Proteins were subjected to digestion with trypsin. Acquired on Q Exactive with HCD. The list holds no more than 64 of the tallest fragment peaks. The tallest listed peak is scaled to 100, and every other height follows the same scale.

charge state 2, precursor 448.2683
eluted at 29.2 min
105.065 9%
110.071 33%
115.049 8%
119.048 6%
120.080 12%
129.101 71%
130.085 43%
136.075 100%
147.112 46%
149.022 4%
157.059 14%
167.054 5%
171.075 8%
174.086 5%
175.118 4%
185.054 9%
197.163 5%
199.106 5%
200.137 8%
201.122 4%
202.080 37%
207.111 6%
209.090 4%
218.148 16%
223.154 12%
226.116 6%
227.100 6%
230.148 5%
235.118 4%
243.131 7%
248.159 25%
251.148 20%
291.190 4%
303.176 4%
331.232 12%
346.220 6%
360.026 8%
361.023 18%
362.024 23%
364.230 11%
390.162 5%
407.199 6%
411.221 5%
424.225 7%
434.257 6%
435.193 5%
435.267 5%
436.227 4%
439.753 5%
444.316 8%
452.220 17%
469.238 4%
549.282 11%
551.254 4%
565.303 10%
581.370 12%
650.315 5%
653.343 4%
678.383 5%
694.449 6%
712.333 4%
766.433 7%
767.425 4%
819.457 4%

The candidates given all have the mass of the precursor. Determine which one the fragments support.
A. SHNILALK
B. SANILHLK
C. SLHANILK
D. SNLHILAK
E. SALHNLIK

The answer is D.

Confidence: 90%
Explained peaks: 147.112 is y1; 218.148 is y2; 331.232 is y3; 444.316 is y4; 581.370 is y5; 291.190 is y5(2+); 694.449 is y6; 202.080 is b2; 452.220 is b4; 565.303 is b5; 678.383 is b6; 129.101 is y1-18; 130.085 is y1-17; 200.137 is y2-18; 201.122 is y2-17; 185.054 is b2-17; 435.193 is b4-17; 174.086 is a2; 424.225 is a4; 439.753 is prec-17(2+); 364.230 is internal-LHI; 435.267 is internal-HILA; 110.071 is immonium H